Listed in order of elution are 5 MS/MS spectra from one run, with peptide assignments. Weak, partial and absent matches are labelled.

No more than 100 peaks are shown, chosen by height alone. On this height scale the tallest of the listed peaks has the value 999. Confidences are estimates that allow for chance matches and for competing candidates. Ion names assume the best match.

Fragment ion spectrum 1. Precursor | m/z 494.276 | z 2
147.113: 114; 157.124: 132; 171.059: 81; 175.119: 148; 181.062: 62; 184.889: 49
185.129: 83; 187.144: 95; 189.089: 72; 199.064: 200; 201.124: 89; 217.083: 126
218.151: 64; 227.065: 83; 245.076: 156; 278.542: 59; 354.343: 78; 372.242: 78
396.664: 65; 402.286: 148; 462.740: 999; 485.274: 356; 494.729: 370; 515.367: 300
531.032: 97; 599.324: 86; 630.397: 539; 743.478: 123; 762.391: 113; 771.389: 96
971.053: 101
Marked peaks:
mz,ion
147.11,y1
217.08,a2
227.07,b2-H2O
245.08,b2
372.24,y6(2+)
402.29,y3
485.27,prec-H2O(2+)
515.37,y4
630.40,y5
743.48,y6
Suggested sequence: EDLDIVRK - strong, 90%
PTMs: none
Stretches of unproven order: E1-D2, V6-R7

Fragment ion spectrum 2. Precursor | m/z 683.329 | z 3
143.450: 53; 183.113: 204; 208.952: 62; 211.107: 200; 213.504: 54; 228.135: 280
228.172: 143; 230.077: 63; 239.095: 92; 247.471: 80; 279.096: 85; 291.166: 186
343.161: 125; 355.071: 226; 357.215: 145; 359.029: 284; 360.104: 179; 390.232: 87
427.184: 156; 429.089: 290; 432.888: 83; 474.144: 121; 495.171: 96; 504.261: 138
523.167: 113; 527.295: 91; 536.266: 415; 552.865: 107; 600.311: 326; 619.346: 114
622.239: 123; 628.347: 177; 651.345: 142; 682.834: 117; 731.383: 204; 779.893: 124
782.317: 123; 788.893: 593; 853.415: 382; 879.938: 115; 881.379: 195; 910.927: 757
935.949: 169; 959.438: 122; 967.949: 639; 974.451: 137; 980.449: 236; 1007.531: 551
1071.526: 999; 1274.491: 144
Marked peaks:
mz,ion
211.11,b2-NH3
228.14,b2
228.17,internal VK
230.08,internal ND
279.10,internal DY
291.17,y3
343.16,b3
360.10,internal DED
390.23,y4
474.14,internal NDED
523.17,internal DEDY
527.30,y5
536.27,y10(2+)
600.31,y11(2+)
628.35,y6
731.38,y13(2+)
779.89,y14-H2O(2+)
788.89,y14(2+)
853.42,y15(2+)
910.93,y16(2+)
935.95,y17-CH4SO(2+)
959.44,b8-H2O
967.95,y17(2+)
1007.53,y10-CH4SO
1071.53,y10
Suggested sequence: LNDEDYVKPAM(ox)QTHVGSK - very strong, 99%
PTMs: oxidation on M11
Stretches of unproven order: Y6-V7, P9-Q12, G16-K18

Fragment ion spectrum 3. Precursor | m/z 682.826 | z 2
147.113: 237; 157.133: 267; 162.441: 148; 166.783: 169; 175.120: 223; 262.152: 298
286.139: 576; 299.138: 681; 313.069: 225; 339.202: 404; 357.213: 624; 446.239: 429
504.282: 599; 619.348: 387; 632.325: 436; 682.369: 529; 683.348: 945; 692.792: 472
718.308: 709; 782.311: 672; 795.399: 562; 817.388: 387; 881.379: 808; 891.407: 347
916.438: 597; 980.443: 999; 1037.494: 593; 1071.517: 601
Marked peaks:
mz,ion
175.12,y1
262.15,y2
286.14,b3
718.31,y7-CH4SO
782.31,y7
881.38,y8
980.44,y9
Suggested sequence: LDGVVVNGSM(ox)DSR - strong, 95%
PTMs: oxidation on M10
Stretches of unproven order: L1-G3, N7-D11

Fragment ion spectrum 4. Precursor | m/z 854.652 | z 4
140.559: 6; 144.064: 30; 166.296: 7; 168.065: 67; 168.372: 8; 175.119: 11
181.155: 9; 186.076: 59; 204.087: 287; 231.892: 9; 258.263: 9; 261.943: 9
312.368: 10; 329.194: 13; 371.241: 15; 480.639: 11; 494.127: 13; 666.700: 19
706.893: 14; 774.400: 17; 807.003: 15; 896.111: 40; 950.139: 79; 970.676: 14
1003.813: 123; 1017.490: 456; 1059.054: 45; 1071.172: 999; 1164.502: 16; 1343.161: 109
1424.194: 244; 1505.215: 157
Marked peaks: none made
Suggested sequence: none found

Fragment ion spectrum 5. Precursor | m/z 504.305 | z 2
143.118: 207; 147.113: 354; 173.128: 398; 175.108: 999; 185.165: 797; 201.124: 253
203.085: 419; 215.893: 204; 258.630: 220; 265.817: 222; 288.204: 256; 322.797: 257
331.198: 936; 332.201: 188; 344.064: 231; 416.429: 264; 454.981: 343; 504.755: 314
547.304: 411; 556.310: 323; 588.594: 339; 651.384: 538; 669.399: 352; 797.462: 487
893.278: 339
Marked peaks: none made
Suggested sequence: unassigned

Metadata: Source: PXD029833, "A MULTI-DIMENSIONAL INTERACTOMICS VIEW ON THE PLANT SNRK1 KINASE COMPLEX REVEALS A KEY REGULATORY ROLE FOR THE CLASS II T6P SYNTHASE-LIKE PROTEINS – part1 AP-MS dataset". The sample was taken from Arabidopsis thaliana. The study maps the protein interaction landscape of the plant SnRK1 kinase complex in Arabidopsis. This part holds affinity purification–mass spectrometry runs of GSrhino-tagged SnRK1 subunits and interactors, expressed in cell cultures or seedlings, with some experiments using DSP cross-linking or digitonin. Proteolysis: trypsin.